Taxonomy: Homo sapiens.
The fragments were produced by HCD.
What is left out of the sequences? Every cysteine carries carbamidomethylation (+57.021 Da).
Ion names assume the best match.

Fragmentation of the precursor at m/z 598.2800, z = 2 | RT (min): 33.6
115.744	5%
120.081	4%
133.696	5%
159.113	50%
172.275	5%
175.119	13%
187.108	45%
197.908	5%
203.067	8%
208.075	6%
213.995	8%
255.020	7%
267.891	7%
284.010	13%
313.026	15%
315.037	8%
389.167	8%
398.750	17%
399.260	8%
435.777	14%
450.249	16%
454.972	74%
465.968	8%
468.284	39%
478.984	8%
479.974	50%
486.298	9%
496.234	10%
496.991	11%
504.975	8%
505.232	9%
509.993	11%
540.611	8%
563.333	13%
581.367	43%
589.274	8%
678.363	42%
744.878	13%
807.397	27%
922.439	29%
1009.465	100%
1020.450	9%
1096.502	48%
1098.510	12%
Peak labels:
120.081 → imm. F
159.113 → a2+
175.119 → y1+
187.108 → b2+
203.067 → internal-SD
389.167 → b4+
450.249 → y3+
496.234 → y8-H2O++
505.232 → y8++
563.333 → y4+
589.274 → precursor-H2O++
678.363 → y5+
807.397 → y6+
922.439 → y7+
1009.465 → y8+
1096.502 → y9+
Shortlist: {"VSSDEDIQFR": 0.90}
Mods: none
Chemical formula: C50H78N14O20
Monoisotopic mass: 1194.5517 Da
Bond coverage: 8 of 9
Protein: Trifunctional enzyme subunit alpha, mitochondrial (HADHA, P40939)
Species: Homo sapiens
Neutral mass: 1194.545 Da
Residues the ladder does not order: Q8-F9